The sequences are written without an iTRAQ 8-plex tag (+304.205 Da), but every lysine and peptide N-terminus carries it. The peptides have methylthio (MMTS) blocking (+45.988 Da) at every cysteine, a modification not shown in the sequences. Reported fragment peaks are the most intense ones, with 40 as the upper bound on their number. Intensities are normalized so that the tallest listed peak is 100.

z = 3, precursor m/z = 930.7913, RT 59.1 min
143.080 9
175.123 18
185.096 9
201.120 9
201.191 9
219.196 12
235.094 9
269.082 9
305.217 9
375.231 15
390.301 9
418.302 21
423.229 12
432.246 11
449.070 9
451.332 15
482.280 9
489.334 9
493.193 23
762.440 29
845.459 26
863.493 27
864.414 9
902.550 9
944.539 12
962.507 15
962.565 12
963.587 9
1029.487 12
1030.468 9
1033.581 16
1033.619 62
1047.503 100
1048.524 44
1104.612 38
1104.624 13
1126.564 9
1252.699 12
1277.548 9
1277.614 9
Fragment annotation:
mz,ion
175.12,y1
305.22,cleaved tag
375.23,y3
390.30,a1
418.30,b1
489.33,b2
762.44,b5
845.46,b6-H2O
863.49,b6
944.54,b7-H2O
962.57,b7
1029.49,y11-H2O
1030.47,y11-NH3
1033.58,b8
1047.50,y11
1104.62,b9
1277.61,y13
Top candidate: LASGETVAAFCLTEPSSGSDAASIR
Confidence: probable, 90%
Elemental formula: C110[13C]7H192N31[15N]O42S2; Intensity explained: 49%; Bonds covered: 11 of 24; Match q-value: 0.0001; Source protein: Very long-chain specific acyl-CoA dehydrogenase, mitochondrial (ACADVL, P49748); Position in protein: 205-229; Species: Homo sapiens; Neutral mass: 2789.352 Da; Residues whose order the peaks leave open: S3-E5, F10-L12, T13-E14, P15-A22, S23-I24

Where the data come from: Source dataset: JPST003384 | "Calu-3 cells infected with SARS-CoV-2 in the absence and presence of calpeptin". Origin (species): Homo sapiens. The sample: strain: Calu-3; material: cells. For digestion, trypsin was used. Instrument | TripleTOF 5600.